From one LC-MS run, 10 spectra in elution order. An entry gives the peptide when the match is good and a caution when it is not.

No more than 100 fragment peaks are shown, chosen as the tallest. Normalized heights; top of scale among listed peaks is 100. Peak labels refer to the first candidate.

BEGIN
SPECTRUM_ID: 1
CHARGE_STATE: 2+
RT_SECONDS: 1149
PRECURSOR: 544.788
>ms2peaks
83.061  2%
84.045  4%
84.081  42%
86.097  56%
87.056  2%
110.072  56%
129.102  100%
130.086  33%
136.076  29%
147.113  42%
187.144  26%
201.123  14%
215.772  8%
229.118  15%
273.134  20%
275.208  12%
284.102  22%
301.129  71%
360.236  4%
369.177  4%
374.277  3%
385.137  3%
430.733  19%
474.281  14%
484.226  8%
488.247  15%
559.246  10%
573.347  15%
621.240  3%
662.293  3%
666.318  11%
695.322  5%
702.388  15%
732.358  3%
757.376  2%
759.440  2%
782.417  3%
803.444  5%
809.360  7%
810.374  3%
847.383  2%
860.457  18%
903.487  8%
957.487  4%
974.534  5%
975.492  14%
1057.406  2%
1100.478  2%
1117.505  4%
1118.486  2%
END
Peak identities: 147.113 (y1); 360.236 (y3); 474.281 (y4); 573.347 (y5); 702.388 (y6); 803.444 (y7); 860.457 (y8); 430.733 (y8++); 975.492 (y9); 488.247 (y9++); 229.118 (b2); 129.102 (y1-H2O); 130.086 (y1-NH3); 369.177 (b4-H2O); 201.123 (a2); 84.045 (immonium E-H2O); 84.081 (immonium K-NH3); 86.097 (immonium L/I); 87.056 (immonium N)
Proposed sequence: LDGTEVNGRK (confident)

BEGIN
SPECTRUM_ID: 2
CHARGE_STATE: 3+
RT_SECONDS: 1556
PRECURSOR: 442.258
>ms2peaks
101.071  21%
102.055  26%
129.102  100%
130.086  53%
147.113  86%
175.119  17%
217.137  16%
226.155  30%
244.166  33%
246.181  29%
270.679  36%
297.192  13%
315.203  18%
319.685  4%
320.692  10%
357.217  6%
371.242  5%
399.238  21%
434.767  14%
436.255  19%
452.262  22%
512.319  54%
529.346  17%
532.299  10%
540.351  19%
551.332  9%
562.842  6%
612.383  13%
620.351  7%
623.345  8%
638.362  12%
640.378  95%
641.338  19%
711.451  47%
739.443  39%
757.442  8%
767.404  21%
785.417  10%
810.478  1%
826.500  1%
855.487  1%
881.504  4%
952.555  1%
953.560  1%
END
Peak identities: 147.113 (y1); 244.166 (y2); 315.203 (y3); 540.351 (y5); 270.679 (y5++); 855.487 (y8); 562.842 (y10++); 785.417 (b7); 129.102 (y1-H2O); 130.086 (y1-NH3); 226.155 (y2-H2O); 297.192 (y3-H2O); 452.262 (b4-H2O); 551.332 (b5-H2O); 638.362 (b6-H2O); 319.685 (b6-H2O++); 767.404 (b7-H2O); 532.299 (b10-H2O++); 102.055 (a1); 436.255 (precursor-H2O+++)
Proposed sequence: EALRVSEPKAPK (confident)

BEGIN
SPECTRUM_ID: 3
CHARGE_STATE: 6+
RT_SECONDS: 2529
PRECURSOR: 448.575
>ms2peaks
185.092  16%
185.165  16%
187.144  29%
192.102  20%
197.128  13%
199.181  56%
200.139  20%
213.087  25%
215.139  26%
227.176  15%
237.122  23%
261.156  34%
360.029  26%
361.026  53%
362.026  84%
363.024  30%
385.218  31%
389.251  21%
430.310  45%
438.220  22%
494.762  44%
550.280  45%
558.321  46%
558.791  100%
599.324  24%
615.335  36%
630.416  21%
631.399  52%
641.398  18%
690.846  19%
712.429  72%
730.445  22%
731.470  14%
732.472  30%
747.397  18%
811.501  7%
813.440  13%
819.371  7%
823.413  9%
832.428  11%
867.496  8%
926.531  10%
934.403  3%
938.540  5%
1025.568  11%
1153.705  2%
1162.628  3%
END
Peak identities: 261.156 (y3); 389.251 (y4); 730.445 (y7); 867.496 (y8); 938.540 (y9); 1025.568 (y10); 1162.628 (y11); 832.428 (y16++); 215.139 (b2); 641.398 (b7); 712.429 (b8); 811.501 (b9); 926.531 (b10); 823.413 (y16-H2O++); 197.128 (b2-H2O); 187.144 (a2)
Proposed sequence: LTLKGGAAVDPDSGLEHSAHVLEKGGK (confident)

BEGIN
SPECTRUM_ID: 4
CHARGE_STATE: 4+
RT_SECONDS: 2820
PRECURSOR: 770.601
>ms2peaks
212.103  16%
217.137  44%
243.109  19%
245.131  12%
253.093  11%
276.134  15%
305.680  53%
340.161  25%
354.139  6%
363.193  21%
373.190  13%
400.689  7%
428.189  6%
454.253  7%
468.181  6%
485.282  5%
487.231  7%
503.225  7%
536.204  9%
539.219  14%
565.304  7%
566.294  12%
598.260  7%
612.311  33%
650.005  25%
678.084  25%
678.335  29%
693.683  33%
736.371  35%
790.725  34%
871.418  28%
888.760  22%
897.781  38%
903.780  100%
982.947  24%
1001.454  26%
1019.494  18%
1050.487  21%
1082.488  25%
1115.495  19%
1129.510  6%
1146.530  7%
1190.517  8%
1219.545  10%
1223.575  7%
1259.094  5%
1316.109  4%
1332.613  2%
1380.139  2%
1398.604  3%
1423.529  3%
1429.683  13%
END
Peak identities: 566.294 (y4); 1082.488 (y8); 1219.545 (y9); 1429.683 (y11); 982.947 (y16++); 1001.454 (b9); 1115.495 (b10); 1398.604 (b13); 598.260 (b11-NH3++)
Proposed sequence: KVSEEQGQDNPADHDPIHDQSWYLDR (probable)

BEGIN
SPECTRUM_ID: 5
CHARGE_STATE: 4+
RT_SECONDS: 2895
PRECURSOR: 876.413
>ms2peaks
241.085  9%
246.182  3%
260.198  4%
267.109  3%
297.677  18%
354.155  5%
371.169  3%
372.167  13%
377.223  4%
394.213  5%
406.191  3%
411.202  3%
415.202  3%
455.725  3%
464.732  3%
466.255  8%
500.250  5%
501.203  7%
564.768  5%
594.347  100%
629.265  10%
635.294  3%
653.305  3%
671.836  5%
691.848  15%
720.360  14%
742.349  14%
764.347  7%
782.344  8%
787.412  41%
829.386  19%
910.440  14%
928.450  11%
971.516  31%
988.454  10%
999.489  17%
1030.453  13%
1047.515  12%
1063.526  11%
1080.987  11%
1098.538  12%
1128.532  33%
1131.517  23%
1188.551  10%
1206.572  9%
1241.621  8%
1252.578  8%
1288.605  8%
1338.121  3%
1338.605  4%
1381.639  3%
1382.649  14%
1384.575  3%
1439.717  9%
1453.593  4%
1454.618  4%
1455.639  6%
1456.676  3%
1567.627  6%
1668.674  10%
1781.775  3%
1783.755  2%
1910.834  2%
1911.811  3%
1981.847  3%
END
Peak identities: 594.347 (y5); 297.677 (y5++); 988.454 (y17++); 1080.987 (y19++); 1131.517 (y20++); 1252.578 (y22++); 372.167 (b3); 501.203 (b4); 629.265 (b5); 742.349 (b6); 829.386 (b7); 415.202 (b7++); 928.450 (b8); 464.732 (b8++); 999.489 (b9); 500.250 (b9++); 1128.532 (b10); 564.768 (b10++); 1241.621 (b11); 671.836 (b12++); 354.155 (b3-H2O); 406.191 (b7-H2O++); 910.440 (b8-H2O); 455.725 (b8-H2O++); 267.109 (HE internal); 411.202 (PANQ internal)
Proposed sequence: AYHEQLSVAEITNACFEPANQM[+15.9949]VKCDPRHGK (probable)

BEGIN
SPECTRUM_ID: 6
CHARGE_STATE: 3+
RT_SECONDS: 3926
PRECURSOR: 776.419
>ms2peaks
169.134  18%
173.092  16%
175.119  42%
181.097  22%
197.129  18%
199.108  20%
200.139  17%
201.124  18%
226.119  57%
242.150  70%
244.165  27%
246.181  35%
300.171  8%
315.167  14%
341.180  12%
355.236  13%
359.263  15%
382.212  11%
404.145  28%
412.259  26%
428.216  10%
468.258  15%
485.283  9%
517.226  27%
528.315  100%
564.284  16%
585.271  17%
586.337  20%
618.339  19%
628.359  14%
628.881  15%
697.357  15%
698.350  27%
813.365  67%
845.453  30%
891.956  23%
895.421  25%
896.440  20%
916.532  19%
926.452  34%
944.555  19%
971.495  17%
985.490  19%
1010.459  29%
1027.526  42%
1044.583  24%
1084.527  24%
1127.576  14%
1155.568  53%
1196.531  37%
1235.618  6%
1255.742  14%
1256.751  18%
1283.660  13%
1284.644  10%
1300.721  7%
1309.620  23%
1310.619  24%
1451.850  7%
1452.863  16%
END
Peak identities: 246.181 (y2); 359.263 (y3); 916.532 (y8); 1044.583 (y9); 1300.721 (y12); 585.271 (b5); 698.350 (b6); 813.365 (b7); 926.452 (b8); 1084.527 (b10); 1155.568 (b11); 1283.660 (b12); 891.956 (b17++); 528.315 (y4-NH3); 1010.459 (b9-NH3); 697.357 (b13-H2O++); 1127.576 (a11)
Proposed sequence: [+42.0106]-AERGELDLTGAKQNTGVWLVK (confident)
Likely also present: ATAAPTAASSTPPPEGATPQPGVHNLPVPTLFGTVKPAPK/5 at m/z 775.42, with 173.092 (b2); 244.165 (y2); 315.167 (b4); 412.259 (y4); 944.555 (y9); 1255.742 (y12)

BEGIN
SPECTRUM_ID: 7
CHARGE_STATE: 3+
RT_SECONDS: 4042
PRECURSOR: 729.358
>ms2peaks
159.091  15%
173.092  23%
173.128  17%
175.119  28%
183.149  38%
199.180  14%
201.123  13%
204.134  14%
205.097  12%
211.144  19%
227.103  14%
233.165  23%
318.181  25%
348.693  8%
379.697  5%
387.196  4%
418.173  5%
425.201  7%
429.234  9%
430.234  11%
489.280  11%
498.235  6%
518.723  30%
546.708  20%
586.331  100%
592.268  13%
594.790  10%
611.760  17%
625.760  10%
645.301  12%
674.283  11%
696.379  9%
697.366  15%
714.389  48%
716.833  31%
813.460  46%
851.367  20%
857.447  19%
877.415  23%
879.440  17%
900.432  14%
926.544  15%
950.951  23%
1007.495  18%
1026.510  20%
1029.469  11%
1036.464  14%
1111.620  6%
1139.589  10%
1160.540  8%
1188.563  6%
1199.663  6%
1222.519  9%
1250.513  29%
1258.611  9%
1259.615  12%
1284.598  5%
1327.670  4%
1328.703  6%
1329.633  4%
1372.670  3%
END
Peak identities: 425.201 (y3); 498.235 (y8++); 877.415 (y15++); 950.951 (y16++); 1007.495 (y17++); 173.092 (b2)
Proposed sequence: TALFEEISRSGELAQEYDK (likely)

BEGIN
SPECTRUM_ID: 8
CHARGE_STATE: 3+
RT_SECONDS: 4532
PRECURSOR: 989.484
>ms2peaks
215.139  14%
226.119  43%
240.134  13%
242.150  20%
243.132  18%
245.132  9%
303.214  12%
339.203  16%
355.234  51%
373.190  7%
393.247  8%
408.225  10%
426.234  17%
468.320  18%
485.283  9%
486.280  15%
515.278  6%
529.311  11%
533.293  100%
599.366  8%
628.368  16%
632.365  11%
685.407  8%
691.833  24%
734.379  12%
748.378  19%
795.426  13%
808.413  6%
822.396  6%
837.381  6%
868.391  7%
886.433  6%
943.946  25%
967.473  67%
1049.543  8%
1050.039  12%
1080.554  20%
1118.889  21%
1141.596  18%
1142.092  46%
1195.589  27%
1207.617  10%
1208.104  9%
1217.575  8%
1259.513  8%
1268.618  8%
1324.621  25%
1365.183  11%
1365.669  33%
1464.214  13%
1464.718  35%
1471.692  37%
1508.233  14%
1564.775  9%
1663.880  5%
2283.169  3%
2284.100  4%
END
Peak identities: 533.293 (y5); 632.365 (y6); 795.426 (y7); 967.473 (y9); 1080.554 (y10); 1195.589 (y11); 1324.621 (y12); 1471.692 (y13); 243.132 (b2); 628.368 (b5); 1268.618 (b11); 691.833 (b12++); 748.378 (b13++); 886.433 (b15++); 943.946 (b16++); 1217.575 (b21++); 515.278 (y5-H2O); 215.139 (a2)
Proposed sequence: LEEKKPPEADMNIFEDIGDYVPSTTK (probable)

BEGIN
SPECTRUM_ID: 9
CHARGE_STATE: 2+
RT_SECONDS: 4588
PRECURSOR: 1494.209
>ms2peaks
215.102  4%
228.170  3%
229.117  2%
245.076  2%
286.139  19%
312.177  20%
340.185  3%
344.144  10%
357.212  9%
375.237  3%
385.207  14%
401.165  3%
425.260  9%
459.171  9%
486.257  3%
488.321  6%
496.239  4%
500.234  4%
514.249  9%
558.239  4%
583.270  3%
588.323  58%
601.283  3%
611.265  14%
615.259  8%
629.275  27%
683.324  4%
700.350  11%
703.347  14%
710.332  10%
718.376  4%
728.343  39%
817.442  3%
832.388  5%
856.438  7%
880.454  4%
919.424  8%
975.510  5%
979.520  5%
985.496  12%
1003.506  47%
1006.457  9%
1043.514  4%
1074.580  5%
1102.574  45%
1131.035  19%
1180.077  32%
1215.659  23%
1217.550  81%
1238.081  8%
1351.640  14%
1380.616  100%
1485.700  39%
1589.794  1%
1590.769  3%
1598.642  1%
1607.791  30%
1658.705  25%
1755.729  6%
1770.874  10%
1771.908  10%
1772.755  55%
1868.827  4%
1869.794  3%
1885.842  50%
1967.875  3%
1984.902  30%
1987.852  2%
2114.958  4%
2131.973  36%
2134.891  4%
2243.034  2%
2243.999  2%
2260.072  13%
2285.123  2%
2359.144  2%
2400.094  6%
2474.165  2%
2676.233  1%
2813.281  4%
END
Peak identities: 312.177 (y2); 425.260 (y3); 588.323 (y4); 703.347 (y5); 832.388 (y6); 919.424 (y7); 1006.457 (y8); 1217.550 (y10); 1380.616 (y11); 1658.705 (y13); 1772.755 (y14); 1885.842 (y15); 1984.902 (y16); 2131.973 (y17); 2260.072 (y18); 2359.144 (y19); 1180.077 (y19++); 2474.165 (y20); 1351.640 (y22++); 286.139 (b3); 385.207 (b4); 514.249 (b5); 629.275 (b6); 728.343 (b7); 856.438 (b8); 1003.506 (b9); 1102.574 (b10); 1215.659 (b11); 1607.791 (b14); 2400.094 (b21); 2676.233 (b23); 2813.281 (b24); 1755.729 (y14-NH3); 1967.875 (y16-NH3); 2114.958 (y17-NH3); 2243.034 (y18-NH3); 496.239 (b5-H2O); 611.265 (b6-H2O); 710.332 (b7-H2O); 985.496 (b9-H2O); 1589.794 (b14-H2O); 1590.769 (b14-NH3); 357.212 (a4); 486.257 (a5); 601.283 (a6); 700.350 (a7); 975.510 (a9); 1074.580 (a10); 1485.700 (precursor-NH3++); 215.102 (DV internal); 228.170 (VK internal); 229.117 (LD internal); 245.076 (ED internal); 344.144 (DVE internal); 375.237 (VKF internal); 459.171 (DVED internal); 488.321 (KFVI internal)
Proposed sequence: GLDVEDVKFVINYDYPNSSEDYIHR (confident)

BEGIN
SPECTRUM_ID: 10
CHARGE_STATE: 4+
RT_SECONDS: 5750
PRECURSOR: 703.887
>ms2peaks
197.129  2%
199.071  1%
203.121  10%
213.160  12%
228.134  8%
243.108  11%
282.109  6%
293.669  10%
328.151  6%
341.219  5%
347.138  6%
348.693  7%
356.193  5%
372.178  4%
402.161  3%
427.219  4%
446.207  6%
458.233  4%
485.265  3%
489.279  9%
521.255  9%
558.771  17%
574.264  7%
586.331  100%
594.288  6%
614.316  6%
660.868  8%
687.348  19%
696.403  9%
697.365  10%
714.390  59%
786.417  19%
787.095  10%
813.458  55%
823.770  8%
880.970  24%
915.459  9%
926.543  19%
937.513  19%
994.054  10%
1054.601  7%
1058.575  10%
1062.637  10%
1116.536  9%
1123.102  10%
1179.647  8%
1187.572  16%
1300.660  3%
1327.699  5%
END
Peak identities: 880.970 (y16++); 937.513 (y17++); 994.054 (y18++); 1058.575 (y19++); 1123.102 (y20++); 1179.647 (y21++); 213.160 (b2)
Proposed sequence: VLNQLEELLSDMKADVTRLPATLSR (probable)

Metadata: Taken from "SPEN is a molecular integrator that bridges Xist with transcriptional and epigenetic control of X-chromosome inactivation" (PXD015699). The sample originates from Mus musculus. Sample details: material: nuclear extract; extract: GFP-trap immunoprecipitate. Protease for the digest: trypsin. Which instrument and fragmentation? Q Exactive HF-X and HCD.